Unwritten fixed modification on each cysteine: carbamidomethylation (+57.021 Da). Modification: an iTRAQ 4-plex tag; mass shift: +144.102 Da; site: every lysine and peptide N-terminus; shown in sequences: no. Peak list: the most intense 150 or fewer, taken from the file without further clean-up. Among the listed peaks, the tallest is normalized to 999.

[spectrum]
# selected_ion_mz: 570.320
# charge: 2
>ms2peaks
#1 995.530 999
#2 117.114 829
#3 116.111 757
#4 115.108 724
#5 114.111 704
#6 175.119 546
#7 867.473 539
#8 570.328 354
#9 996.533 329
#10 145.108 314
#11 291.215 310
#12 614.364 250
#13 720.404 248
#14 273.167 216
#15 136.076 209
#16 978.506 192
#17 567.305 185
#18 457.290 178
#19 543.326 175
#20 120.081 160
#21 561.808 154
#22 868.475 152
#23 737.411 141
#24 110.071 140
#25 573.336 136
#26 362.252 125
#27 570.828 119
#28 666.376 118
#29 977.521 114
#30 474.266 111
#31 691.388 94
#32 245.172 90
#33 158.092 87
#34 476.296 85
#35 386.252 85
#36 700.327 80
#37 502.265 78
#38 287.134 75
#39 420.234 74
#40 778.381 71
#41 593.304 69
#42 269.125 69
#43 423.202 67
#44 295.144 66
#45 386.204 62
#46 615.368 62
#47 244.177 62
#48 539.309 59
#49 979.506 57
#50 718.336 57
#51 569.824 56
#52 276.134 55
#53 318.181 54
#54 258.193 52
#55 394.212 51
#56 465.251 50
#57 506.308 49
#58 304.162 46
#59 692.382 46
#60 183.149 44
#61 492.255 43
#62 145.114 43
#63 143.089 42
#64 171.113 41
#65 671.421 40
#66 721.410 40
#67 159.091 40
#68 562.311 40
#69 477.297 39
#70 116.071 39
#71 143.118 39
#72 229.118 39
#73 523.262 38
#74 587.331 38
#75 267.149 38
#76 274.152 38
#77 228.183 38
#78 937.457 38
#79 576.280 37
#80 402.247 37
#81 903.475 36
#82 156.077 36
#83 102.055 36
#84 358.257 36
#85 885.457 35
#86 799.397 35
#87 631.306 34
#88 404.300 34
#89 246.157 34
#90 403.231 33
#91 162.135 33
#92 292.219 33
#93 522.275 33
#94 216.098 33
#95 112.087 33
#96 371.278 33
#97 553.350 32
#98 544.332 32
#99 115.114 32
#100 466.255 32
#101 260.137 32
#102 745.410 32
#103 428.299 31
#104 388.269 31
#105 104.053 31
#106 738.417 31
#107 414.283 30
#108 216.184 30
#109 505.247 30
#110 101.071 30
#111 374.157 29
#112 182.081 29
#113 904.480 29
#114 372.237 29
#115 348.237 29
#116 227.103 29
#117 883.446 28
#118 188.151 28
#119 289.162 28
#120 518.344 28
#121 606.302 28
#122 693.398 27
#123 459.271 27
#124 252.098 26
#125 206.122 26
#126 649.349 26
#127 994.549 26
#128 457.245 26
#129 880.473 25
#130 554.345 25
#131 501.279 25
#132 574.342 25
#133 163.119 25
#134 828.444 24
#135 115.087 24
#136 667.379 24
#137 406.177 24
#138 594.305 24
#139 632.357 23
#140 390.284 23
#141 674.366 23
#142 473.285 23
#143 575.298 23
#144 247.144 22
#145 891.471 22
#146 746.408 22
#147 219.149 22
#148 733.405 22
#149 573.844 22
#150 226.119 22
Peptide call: QFFVAVER (0.99)
PTMs: only the fixed ones
Theoretical neutral mass: 1138.6257 Da
Intensity explained: 50%
Bonds covered: 7 of 7
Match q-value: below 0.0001
Order not shown by the fragments: none
Fragment assignments: 175.119 y_1, 304.162 y_2, 403.231 y_3, 474.266 y_4, 573.336 y_5, 720.404 y_6, 867.473 y_7, 273.167 b_1, 420.234 b_2, 567.305 b_3, 666.376 b_4, 737.411 b_5, 158.092 y_1-17, 287.134 y_2-17, 386.204 y_3-17, 457.245 y_4-17, 649.349 b_4-17, 245.172 a_1, 539.309 a_3, 561.808 prec-17(2+), 318.181 int FVA, 394.212 int FFV, 465.251 int FFVA, 101.071 Imm-Q, 102.055 Imm-E, 112.087 Imm-R-17, 120.081 Imm-F, 145.108 intact tag, 114.111 reporter ion, 115.108 reporter ion, 115.114 reporter ion, 116.111 reporter ion, 117.114 reporter ion, 466.255 int FFVA isotope, 562.311 prec-17(2+) isotope, 574.342 y_5 isotope, 667.379 b_4 isotope, 721.410 y_6 isotope, 738.417 b_5 isotope, 868.475 y_7 isotope

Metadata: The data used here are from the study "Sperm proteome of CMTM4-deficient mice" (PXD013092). The sample derives from Mus musculus. Sample details: material: sperm; itraq mix: Cmtm4 knockout and wild type. The digesting enzyme was trypsin. For these measurements the instrument was Q Exactive.